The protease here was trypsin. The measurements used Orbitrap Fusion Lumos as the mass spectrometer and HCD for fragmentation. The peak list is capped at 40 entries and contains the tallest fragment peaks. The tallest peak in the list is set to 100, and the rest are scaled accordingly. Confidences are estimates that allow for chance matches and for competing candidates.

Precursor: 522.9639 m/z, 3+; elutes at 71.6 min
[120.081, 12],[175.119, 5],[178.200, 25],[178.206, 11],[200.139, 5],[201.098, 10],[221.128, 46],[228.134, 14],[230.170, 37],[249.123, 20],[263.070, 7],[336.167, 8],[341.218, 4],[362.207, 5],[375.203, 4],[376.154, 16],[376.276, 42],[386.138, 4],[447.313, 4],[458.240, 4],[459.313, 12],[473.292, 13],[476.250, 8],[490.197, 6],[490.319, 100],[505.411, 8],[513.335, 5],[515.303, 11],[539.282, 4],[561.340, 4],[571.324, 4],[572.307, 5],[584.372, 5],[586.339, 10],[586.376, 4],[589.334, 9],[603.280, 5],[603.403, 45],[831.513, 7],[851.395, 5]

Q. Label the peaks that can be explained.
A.
- y1 +K(tmt), 376.276
- y2 +N, 490.319
- y3 +L, 603.403
- y5 +DL, 831.513
- b2 +TF, 249.123
- b3 +L, 362.207
- b4 +N, 476.250
- b5 +L, 589.334
- b7 +M(ox)D, 851.395
- y2-NH3, 473.292
- y3-NH3, 586.376
- b4-H2O, 458.240
- b5-H2O, 571.324
- b5-NH3, 572.307
- a2, 221.128
- a5, 561.340
- LN-CO internal, 200.139
- LN internal, 228.134
- M(ox)D internal, 263.070
- LNL internal, 341.218
- FLN internal, 375.203
- LM(ox)D internal, 376.154
- NLM(ox)D internal, 490.197
- imm F, 120.081
- tag ion, 230.170

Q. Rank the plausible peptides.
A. TFLNLM(ox)DLLNK(tmt) [99%]

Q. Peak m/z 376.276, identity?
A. That's y1 at m/z 376.276, in other words the last residue (K), charge 1+.